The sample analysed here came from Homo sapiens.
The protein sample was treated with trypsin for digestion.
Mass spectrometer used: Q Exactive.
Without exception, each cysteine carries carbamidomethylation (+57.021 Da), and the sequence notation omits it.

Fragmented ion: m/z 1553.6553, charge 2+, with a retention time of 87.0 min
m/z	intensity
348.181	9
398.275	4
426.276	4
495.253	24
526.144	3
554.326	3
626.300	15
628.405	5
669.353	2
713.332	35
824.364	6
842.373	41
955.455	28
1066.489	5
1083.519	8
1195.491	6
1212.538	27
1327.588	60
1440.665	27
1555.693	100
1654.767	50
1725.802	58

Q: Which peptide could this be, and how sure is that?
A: AALGLQDS[Phospho]DDEDAAVDIDEQIESMFNSK [very high]

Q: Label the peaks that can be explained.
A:
  348.181 y(3)
  398.275 a(5)
  426.276 b(5)
  495.253 y(4)
  554.326 b(6)
  626.300 y(5)
  669.353 b(7)
  713.332 y(6)
  824.364 y(7)-18
  842.373 y(7)
  955.455 y(8)
  1066.489 y(9)-17
  1083.519 y(9)
  1212.538 y(10)
  1327.588 y(11)
  1440.665 y(12)
  1555.693 y(13)
  1654.767 y(14)
  1725.802 y(15)